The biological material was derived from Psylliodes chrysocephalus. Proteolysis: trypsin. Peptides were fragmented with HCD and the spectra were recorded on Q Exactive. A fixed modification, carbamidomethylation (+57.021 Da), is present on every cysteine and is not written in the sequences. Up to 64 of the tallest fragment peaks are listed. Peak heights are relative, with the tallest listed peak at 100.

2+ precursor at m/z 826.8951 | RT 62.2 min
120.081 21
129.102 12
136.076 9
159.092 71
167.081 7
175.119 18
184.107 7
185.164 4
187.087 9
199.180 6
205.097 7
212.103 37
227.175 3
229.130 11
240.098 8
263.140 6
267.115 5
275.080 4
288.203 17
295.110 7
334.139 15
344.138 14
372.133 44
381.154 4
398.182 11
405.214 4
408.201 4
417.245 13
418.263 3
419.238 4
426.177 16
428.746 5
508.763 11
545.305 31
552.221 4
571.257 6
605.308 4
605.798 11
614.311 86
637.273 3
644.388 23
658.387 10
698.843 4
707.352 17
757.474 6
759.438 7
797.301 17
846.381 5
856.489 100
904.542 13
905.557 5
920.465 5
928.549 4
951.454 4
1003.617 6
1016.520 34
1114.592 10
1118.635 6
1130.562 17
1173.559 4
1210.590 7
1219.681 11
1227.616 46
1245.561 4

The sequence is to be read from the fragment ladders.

The precursor ion at m/z 826.8951 carries charge 2+, so its neutral mass is 1651.776 Da.

Beginning at water plus a proton (19.018), read the y ions from the C-terminus:
y1 175.119: +156.101 = R
y2 288.203: +113.084 = L/I
y3 417.245: +129.042 = E
y4 545.305: +128.060 = Q
y5 658.387: +113.082 = L/I
y6 759.438: +101.051 = T
y7 856.489: +97.051 = P
y8 1016.520: +160.031 = C(+57.02)
y9 1130.562: +114.042 = N
y10 1227.616: +97.054 = P
Last y -> MH+ (whole peptide): 425.17 = an unread stretch

Starting from a proton (1.007), the b series reads from the N-terminus:
b? 240.098: +239.091 = an unread stretch
b? 426.177: +186.079 = W
b? 637.273: +211.096 = a mass that would fit N + P
b? 797.301: +160.028 = C(+57.02)

Combined: <gap 239.091>WPNCPTLQELR. These steps give only the mass of each gap. L = Leu or Ile.

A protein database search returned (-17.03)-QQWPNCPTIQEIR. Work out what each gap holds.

- (-17.03)-QQ: calculated 239.091, observed 239.091
The peptide's calculated mass is 1651.778 Da.

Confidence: 0.99
Identified fragments:
ion	m/z
y1	175.119
y2	288.203
y3	417.245
y4	545.305
y5	658.387
y6	759.438
y7	856.489
y7++	428.746
y8	1016.520
y8++	508.763
y9	1130.562
y10	1227.616
y10++	614.311
y11++	707.352
b2	240.098
b3	426.177
b5	637.273
b6	797.301
y10-NH3	1210.590
y10-H2O++	605.308
y10-NH3++	605.798
y11-NH3++	698.843
a2	212.103
a3	398.182
int(NC)	275.080
int(PNC)	372.133
Imm-W	159.092